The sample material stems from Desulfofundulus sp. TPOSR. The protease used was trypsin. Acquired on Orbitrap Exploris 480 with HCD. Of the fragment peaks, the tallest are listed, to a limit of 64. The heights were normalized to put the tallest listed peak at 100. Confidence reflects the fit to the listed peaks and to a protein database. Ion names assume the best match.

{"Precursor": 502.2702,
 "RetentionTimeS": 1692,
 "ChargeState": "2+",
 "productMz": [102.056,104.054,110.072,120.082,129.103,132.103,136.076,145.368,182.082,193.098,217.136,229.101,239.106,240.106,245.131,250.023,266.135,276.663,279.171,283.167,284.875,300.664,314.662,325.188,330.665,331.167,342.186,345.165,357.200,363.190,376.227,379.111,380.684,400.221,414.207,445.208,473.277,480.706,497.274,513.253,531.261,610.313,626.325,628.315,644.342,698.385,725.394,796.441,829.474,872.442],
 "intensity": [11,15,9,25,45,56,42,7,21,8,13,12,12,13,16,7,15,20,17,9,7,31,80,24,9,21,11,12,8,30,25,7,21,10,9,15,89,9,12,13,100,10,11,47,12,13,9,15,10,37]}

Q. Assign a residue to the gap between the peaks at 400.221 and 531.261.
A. Peak-to-peak difference 131.040; matches methionine (M), residue mass 131.040.

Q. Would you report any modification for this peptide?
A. No reportable modification.

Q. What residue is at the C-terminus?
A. Leucine or isoleucine, symbol L/I.

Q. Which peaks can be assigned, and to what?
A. 104.054 M immonium, 120.082 F immonium, 132.103 y1, 217.136 internal-PF-CO, 229.101 internal-PM, 245.131 internal-PF, 266.135 b5(2+), 279.171 y2, 314.662 b6(2+), 342.186 internal-PPF, 357.200 internal-KPM, 363.190 b7(2+), 376.227 y3, 400.221 b4, 473.277 y4, 513.253 b5-H2O, 531.261 b5, 610.313 b6-H2O, 628.315 b6, 829.474 y7, 872.442 b8

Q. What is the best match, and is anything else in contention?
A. SSKPMPPFI
Chance of being right: 99%
Next best: n/a